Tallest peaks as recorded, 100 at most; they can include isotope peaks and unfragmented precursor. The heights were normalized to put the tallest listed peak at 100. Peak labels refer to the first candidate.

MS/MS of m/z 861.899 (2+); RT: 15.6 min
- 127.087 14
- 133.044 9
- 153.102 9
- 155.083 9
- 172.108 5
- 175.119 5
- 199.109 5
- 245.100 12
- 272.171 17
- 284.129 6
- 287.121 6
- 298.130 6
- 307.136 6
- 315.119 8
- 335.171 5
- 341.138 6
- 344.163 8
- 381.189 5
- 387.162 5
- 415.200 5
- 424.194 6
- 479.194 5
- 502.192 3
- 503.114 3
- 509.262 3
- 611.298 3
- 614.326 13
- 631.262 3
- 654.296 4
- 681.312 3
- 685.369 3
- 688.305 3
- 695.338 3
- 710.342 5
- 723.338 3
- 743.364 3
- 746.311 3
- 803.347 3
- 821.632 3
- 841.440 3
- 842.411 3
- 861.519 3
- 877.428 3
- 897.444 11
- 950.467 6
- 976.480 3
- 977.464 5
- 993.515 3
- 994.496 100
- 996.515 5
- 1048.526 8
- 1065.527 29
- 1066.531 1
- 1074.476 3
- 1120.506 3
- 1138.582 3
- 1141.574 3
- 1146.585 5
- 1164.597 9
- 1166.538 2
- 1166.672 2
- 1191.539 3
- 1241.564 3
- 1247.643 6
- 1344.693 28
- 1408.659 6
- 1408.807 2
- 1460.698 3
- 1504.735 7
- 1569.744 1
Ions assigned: 175.119 y1 +R; 272.171 y2 +P; 614.326 y6; 743.364 y7 +E; 897.444 y9 +GP; 994.496 y10 +P; 1065.527 y11 +A; 1164.597 y12 +V; 155.083 b2 +GP; 976.480 y10-H2O; 977.464 y10-NH3; 1146.585 y12-H2O; 1247.643 y13-CH4SO; 1344.693 y14-CH4SO; 127.087 a2; 287.121 a3; 199.109 TP internal; 344.163 PM(+15.99)V internal; 415.200 PM(+15.99)VA internal; 133.044 immonium C(cam); 1066.531 y11 M+1
Proposed peptides:
#1 GPC(+57.02)PM(+15.99)VAPGPEGPSTPR | 99%
Bond coverage: 9 of 16
Order taken from the database: G1-P2, C3-M5, G9-P10, G12-T15

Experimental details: Sample origin: Bos taurus. Lens regions micro-dissected, homogenised, SDS-PAGE; 53 kDa band excised, in-gel trypsin digestion; nano C18 LC-MS/MS on TripleTOF, data-dependent acquisition, ProteinPilot search against bovine UniProt. Digestion: trypsin. For these measurements the instrument was TripleTOF 5600.